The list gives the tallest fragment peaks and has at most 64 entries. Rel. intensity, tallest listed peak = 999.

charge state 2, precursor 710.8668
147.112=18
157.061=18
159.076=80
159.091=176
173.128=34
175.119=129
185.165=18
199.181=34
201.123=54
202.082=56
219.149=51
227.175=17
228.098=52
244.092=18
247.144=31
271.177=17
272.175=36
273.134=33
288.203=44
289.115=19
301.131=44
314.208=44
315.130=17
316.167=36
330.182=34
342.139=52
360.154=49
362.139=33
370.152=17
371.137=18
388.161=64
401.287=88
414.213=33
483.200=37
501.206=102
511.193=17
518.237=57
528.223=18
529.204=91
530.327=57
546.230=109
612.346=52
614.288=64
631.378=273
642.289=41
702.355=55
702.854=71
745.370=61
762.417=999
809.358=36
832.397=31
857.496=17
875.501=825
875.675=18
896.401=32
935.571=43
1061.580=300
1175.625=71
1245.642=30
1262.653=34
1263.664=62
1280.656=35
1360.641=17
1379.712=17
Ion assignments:
- b(2), 159.076
- imm(W), 159.091
- y(1), 175.119
- int. LL-28, 199.181
- int. SN, 202.082
- int. LL, 227.175
- b(3)-18, 228.098
- y(2)-17, 271.177
- int. NW-28, 273.134
- y(2), 288.203
- int. SSN, 289.115
- int. NW, 301.131
- b(4)-18, 342.139
- b(4), 360.154
- int. MTE, 362.139
- int. SNW-18, 370.152
- int. SNW, 388.161
- y(3), 401.287
- int. NWI, 414.213
- a(5), 518.237
- b(5)-18, 528.223
- b(5)-17, 529.204
- y(4), 530.327
- b(5), 546.230
- y(5), 631.378
- b(6)-17, 642.289
- p-17^2+, 702.355
- p-17^2+ isotope, 702.854
- y(6), 762.417
- y(7)-18, 857.496
- y(7), 875.501
- y(8), 1061.580
- y(9), 1175.625
- y(10), 1262.653
Proposed peptides:
* ASSNWIMTELLR | 0.99
Modified residues: none; Elemental formula: C62H101N17O19S; Error: +0.7 ppm; Explained intensity: 79%; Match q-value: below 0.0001; Organism: Bdellovibrio bacteriovorus; Observed mass: 1419.719 Da; Order not fixed by the main ion series: A1-S2

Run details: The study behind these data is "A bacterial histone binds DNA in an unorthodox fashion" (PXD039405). Experimental condition: organism: Bdellovibrio bacteriovorus; material: cells; extract: whole cell extract; method: Q Exactive, HCD, 120 min gradient. Protein digestion was performed with trypsin. Frag. method: HCD.